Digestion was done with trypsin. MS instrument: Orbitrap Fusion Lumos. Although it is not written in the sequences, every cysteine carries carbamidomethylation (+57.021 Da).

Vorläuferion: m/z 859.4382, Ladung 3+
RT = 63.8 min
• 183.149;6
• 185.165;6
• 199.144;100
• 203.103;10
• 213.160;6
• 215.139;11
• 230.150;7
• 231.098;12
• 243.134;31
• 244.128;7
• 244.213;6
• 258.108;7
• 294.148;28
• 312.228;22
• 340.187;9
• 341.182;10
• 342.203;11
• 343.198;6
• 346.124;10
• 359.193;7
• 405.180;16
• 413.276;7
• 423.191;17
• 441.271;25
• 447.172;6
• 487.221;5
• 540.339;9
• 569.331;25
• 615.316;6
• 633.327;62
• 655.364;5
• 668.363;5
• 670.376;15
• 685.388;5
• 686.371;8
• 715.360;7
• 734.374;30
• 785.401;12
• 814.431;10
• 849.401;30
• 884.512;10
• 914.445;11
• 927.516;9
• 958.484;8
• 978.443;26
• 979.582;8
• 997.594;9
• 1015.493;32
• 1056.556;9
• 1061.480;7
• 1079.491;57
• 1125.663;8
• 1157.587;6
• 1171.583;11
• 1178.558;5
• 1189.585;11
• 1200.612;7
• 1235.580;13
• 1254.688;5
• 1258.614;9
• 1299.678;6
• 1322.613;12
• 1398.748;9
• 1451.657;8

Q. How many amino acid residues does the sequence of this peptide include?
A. A total of 23 residues.

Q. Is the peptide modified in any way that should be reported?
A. Yep: oxidation on M22.

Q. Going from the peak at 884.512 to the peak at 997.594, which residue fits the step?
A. The peaks are 113.082 apart, matching leucine or isoleucine (L/I) with residue mass 113.084.

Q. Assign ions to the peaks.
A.
- y2+, 294.148
- y3+, 423.191
- y5+, 633.327
- y6+, 734.374
- y7+, 849.401
- y8+, 978.443
- y9+, 1079.491
- y10+, 1178.558
- y11+, 1235.580
- y12+, 1322.613
- y13+, 1451.657
- y21++, 1189.585
- b2+, 199.144
- b3+, 312.228
- b4+, 441.271
- b5+, 540.339
- b6+, 655.364
- b8+, 884.512
- b9+, 997.594
- b11+, 1254.688
- b13+, 1398.748
- y2-CH4SO+, 230.150
- y3-CH4SO+, 359.193
- y3-H2O+, 405.180
- y5-CH4SO+, 569.331
- y5-H2O+, 615.316
- y6-CH4SO+, 670.376
- y7-CH4SO+, 785.401
- y8-CH4SO+, 914.445
- y9-CH4SO+, 1015.493
- y9-H2O+, 1061.480
- y11-CH4SO+, 1171.583
- y12-CH4SO+, 1258.614
- y21-CH4SO++, 1157.587
- b9-H2O+, 979.582
- a4+, 413.276
- int VL-CO, 185.165
- int TE-CO, 203.103
- int VL, 213.160
- int TL, 215.139
- int TE, 231.098
- int LE, 243.134
- int DK, 244.128
- int QE, 258.108
- int PIE, 340.187
- int VLE, 342.203
- int VDK, 343.198
- int TED, 346.124
- int TEDT, 447.172
- int PIEM[Oxidation], 487.221

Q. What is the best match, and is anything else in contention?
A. {"VVLEVDKTLQESGVTEDTPIEM[Oxidation]K": "99%"}